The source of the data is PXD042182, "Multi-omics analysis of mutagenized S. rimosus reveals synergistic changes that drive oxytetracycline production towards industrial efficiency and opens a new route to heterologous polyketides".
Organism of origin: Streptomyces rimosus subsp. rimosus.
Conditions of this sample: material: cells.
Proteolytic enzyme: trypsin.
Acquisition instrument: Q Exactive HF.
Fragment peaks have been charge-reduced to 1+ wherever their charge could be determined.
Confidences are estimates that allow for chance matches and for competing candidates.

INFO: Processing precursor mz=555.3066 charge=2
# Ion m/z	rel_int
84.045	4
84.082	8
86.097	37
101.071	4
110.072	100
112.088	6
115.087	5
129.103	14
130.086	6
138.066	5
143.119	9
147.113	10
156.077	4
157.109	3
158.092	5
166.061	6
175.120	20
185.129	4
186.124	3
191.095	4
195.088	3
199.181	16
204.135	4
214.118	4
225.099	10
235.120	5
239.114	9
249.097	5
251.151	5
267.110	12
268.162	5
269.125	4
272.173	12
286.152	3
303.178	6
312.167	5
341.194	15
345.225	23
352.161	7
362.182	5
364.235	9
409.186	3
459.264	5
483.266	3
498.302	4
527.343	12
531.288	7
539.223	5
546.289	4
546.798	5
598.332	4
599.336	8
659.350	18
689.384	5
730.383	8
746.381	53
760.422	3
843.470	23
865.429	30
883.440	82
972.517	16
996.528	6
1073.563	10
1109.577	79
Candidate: IIHSQADIGR
Assignment confidence: very strong
Runners-up: -
Mods: none
Monoisotopic mass: 1108.5989 Da
Share of listed intensity explained: 54%
Bonds covered: 7 of 9
Protein: Adenylyltransferase/sulfurtransferase MoeZ (moeZ, A0ABY3Z0B4)
Organism: Streptomyces rimosus
Observed mass: 1108.599 Da
Specificity: one end was not made by the enzyme
Identified fragments:
- immonium Q-NH3, 84.045
- immonium L/I, 86.097
- immonium Q, 101.071
- immonium H, 110.072
- immonium R-NH3, 112.088
- y1-H2O, 157.109
- y1-NH3, 158.092
- y1, 175.120
- a2, 199.181
- internal HS, 225.099
- internal IH, 251.151
- y3, 345.225
- b3, 364.235
- y5, 531.288
- precursor-NH3²⁺, 546.798
- y6, 659.350
- y7, 746.381
- y8-H2O, 865.429
- y8, 883.440
- y9, 996.528